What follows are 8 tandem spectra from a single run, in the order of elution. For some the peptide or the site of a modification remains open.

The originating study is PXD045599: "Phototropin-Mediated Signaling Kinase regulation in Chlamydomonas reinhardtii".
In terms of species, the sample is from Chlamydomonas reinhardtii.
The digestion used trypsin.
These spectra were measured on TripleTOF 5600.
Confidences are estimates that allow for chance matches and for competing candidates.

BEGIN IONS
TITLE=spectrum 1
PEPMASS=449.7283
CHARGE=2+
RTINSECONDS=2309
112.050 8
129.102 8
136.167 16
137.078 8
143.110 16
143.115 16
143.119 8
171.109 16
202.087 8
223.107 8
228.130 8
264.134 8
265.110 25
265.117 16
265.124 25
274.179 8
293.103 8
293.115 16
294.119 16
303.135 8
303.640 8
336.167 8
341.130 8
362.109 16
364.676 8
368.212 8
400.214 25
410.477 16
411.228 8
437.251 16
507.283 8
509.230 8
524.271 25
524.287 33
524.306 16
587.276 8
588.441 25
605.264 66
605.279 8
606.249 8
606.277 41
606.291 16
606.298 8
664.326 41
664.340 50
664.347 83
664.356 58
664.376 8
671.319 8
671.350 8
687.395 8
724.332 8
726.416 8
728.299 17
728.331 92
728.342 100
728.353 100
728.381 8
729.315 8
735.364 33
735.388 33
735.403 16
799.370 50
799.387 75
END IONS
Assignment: VAGM[Oxidation]SYVR (prob. 99%)
Formula: C38H63N11O12S; Cleavages seen: 6 of 7; Protein match: Uncharacterized protein (CHLRE_10g420700v5, A8ICT4)
Ion assignments: {"a2": 143.119, "b3": 228.130, "y5^2": 336.167, "y6^2": 364.676, "y3": 437.251, "y4": 524.287, "y6-CH4SO": 664.340, "y5": 671.319, "b7": 724.332, "y6": 728.342, "y7": 799.370}

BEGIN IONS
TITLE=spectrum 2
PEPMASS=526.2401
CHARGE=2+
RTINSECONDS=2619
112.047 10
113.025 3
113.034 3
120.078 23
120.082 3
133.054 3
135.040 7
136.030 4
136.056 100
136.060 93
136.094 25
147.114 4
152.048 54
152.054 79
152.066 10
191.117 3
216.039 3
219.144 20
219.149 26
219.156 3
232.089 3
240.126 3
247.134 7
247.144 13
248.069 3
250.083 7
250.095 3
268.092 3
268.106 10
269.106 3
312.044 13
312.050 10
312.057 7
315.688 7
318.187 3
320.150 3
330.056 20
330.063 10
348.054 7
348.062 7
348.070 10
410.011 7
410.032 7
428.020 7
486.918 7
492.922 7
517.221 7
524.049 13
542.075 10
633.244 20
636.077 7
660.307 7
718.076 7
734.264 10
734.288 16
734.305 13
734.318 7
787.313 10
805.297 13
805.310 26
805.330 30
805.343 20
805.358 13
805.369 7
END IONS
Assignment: VFATNY[Phospho]TR (prob. 90%)
Formula: C44H67N12O16P; Cleavages seen: 3 of 7; Protein match: SH2 domain-containing protein (CHLRE_12g489150v5, A0A2K3D274)
Ion assignments: {"imm F": 120.082, "a2": 219.149, "b2": 247.144, "b3": 318.187, "precursor-H2O^2": 517.221, "y4": 633.244, "y5": 734.288, "y6-H2O": 787.313, "y6": 805.330}

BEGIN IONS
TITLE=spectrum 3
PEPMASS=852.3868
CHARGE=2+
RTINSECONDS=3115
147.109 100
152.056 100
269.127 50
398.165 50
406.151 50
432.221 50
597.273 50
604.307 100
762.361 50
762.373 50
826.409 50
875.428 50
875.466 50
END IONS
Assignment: SSTSDS[Phospho]ALLASTANGGGK (prob. 20%); else SSTS[Phospho]DSALLASTANGGGK (prob. 15%); else S[Phospho]STSDSALLASTANGGGK (prob. 10%); else SS[Phospho]TSDSALLASTANGGGK (prob. 10%)
Localization is not certain.
Ion assignments (best match): {"y5": 432.221, "y7": 604.307, "y9": 762.373, "y10": 875.466}

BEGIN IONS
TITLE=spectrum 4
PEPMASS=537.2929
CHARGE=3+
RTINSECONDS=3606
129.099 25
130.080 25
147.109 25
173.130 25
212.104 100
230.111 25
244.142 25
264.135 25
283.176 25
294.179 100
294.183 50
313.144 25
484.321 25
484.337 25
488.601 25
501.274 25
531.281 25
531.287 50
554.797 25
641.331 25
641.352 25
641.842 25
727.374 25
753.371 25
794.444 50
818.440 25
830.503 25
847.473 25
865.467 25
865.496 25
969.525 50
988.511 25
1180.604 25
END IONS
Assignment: AGTVTTDVAGTVKDFK (prob. 90%)
Formula: C70H116N18O25; Cleavages seen: 8 of 15; Protein match: Ribosomal protein (CHLRE_02g088900v5, A8I8Z4)
Ion assignments: {"y1-H2O": 129.099, "y1": 147.109, "b3-H2O": 212.104, "b3": 230.111, "y2": 294.183, "b6": 531.281, "y10-H2O^2": 531.287, "y12^2": 641.331, "y7": 794.444, "y8-H2O": 847.473, "y8": 865.467, "y11": 1180.604}

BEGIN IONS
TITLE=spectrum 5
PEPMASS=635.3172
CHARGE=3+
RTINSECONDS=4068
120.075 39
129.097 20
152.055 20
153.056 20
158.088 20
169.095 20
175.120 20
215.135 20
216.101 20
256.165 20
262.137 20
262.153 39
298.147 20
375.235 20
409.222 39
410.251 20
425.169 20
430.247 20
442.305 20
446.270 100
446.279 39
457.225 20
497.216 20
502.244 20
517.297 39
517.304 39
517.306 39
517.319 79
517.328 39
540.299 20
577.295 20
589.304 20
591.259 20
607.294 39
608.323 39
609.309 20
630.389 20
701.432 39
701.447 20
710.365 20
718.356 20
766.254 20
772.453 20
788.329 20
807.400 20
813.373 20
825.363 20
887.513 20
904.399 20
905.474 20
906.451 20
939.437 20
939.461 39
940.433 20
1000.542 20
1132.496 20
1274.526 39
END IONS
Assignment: SGAEPLGSM[Oxidation]GNDAALAALSR (prob. 90%)
Formula: C77H130N24O30S; Cleavages seen: 9 of 19; Protein match: glutamate synthase (NADH) (CHLRE_13g592200v5, A0A2K3D151)
Ion assignments: {"y1": 175.120, "b3": 216.101, "internal-AAL": 256.165, "y2": 262.153, "y3": 375.235, "y4": 446.270, "y5": 517.306, "y6": 630.389, "y7": 701.432, "y8": 772.453, "b14": 1274.526}

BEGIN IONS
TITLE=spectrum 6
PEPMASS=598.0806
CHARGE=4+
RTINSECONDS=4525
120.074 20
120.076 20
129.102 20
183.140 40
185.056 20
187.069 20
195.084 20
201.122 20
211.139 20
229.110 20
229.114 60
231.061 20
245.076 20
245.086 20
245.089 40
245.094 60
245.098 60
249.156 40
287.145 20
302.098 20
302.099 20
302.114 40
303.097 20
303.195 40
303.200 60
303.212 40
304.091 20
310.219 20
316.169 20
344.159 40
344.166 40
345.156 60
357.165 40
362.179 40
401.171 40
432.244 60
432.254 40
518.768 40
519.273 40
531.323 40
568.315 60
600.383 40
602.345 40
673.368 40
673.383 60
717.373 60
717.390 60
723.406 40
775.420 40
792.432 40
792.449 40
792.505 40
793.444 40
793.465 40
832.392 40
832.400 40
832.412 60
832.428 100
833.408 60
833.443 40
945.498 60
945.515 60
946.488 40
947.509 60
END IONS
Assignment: GHKIEQVPM[Oxidation]VPLVLDDAVEGVK (prob. 90%)
Formula: C106H177N27O33S; Cleavages seen: 10 of 21; Protein match: Large ribosomal subunit protein uL4 C-terminal domain-containing protein (CHLRE_09g397697v5, A8J0I0)
Ion assignments: {"y1-H2O": 129.102, "internal-DDA": 302.098, "y3": 303.200, "y4": 432.244, "b9^2": 518.768, "b9^2 isotope": 519.273, "y5": 531.323, "y6": 602.345, "b12^2": 673.368, "y7": 717.373, "b7-NH3": 775.420, "b7": 792.432, "y8": 832.400, "y9": 945.498}

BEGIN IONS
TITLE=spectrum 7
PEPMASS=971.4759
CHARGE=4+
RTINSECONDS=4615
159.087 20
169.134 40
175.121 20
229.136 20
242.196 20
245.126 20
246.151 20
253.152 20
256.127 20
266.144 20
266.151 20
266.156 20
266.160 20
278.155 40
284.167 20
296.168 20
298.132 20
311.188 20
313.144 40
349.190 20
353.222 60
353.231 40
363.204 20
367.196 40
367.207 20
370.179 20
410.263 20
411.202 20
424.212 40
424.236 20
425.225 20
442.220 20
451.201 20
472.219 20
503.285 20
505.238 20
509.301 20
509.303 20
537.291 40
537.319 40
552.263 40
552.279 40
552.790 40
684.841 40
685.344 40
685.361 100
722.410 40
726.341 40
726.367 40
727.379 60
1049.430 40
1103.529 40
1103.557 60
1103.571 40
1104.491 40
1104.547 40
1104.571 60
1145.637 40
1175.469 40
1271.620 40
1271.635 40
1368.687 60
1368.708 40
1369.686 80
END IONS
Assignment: RITGGGS[Phospho]DVGSPASGGASPPTAGLPVSTPPAPPAWYNEAR (prob. 25%); else RIT[Phospho]GGGSDVGSPASGGASPPTAGLPVSTPPAPPAWYNEAR (prob. 20%); else RITGGGSDVGS[Phospho]PASGGASPPTAGLPVSTPPAPPAWYNEAR (prob. 10%)
Localization is not certain.
Ion assignments (best match): {"y1": 175.121, "a2": 242.196, "y4^2": 245.126, "internal-PPA": 266.151, "b3-H2O": 353.231, "internal-PPAP": 363.204, "y4-NH3": 472.219, "y9^2": 552.263, "y12^2": 684.841, "y12^2 isotope": 685.344, "y13-H2O^2": 726.367, "b11-H2O": 1049.430, "y9": 1103.529, "y11": 1271.620, "y12": 1368.687, "y12 isotope": 1369.686}

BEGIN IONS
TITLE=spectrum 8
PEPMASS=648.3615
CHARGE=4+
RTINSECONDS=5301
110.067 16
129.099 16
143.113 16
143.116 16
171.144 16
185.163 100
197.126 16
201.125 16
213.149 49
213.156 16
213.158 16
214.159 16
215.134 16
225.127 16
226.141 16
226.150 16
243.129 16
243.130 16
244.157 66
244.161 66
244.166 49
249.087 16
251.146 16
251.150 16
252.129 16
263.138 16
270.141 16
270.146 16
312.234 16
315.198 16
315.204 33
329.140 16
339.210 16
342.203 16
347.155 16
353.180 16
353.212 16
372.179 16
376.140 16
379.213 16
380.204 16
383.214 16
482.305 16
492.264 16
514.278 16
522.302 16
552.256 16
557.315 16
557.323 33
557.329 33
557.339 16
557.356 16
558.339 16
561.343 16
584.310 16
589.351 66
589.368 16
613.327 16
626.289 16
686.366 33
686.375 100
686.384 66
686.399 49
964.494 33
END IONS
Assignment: LVVTSSAPLQHLPYDLGLELEAPK (prob. 90%)
Formula: C119H192N28O36; Cleavages seen: 6 of 23
Ion assignments: {"a2": 185.163, "b2": 213.158, "y2": 244.166, "b3": 312.234, "y3": 315.204, "internal-TSSA": 347.155, "internal-ELE": 372.179, "b5-H2O": 482.305, "y5": 557.329, "internal-PLQHL": 589.351, "y6": 686.375, "internal-PLQHLP": 686.399}